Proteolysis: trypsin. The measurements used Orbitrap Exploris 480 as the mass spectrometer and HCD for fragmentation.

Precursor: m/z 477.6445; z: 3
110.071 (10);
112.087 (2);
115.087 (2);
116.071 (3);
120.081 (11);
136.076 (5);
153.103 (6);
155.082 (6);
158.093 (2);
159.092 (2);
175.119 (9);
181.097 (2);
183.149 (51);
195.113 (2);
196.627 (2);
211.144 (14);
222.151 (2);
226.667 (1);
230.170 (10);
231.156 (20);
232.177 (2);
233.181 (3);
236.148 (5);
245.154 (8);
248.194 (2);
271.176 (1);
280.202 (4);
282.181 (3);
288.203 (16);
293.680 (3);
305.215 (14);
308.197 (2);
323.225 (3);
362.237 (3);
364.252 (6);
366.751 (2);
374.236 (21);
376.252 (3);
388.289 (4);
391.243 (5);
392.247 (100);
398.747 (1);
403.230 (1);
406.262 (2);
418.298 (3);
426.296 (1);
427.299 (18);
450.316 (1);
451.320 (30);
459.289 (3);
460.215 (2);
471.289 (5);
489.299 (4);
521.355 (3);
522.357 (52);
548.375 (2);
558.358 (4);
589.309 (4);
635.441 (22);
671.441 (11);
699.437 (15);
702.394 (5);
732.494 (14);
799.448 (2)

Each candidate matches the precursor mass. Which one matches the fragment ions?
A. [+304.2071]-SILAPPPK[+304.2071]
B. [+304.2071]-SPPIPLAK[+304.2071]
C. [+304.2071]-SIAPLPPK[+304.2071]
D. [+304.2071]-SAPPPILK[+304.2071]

Answer: B

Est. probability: 0.99
Fragment ions:
y1: 451.320
y2: 522.357
y3: 635.441
y4: 732.494
y4^2+: 366.751
b1: 392.247
b2: 489.299
b4: 699.437
b2-H2O: 471.289
a1: 364.252
a3: 558.358
a4: 671.441
PI-CO internal: 183.149
PP internal: 195.113
PI internal: 211.144
PLA internal: 282.181
PPI internal: 308.197
tag ion: 305.215